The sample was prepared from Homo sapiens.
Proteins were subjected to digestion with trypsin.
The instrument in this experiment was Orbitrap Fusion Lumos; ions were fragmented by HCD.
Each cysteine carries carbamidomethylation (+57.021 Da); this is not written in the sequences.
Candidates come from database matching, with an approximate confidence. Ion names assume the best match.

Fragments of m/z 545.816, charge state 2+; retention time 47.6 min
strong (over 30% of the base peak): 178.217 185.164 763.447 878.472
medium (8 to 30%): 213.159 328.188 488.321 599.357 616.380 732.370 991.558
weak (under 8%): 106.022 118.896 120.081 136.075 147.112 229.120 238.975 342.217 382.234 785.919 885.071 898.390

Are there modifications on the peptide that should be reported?
Yes, the peptide has a diglycine remnant of ubiquitin on K6.

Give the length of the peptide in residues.
8 residues in total.

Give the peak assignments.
{"147.112": "y1 +K", "488.321": "y3 +K[+114.0429]V", "616.380": "y4 +Q", "763.447": "y5 +F", "878.472": "y6 +D", "991.558": "y7 +L", "213.159": "b2 +VL", "328.188": "b3 +D", "599.357": "y4-NH3", "185.164": "a2", "229.120": "int LD", "342.217": "int K[+114.0429]V", "120.081": "imm F"}

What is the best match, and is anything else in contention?
1. VLDFQK[+114.0429]VK [0.95]

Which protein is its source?
U2 small nuclear ribonucleoprotein A' (SNRPA1, P09661), residues 144 to 151.

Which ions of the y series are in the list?
y1, y3, y4, y5, y6 and y7.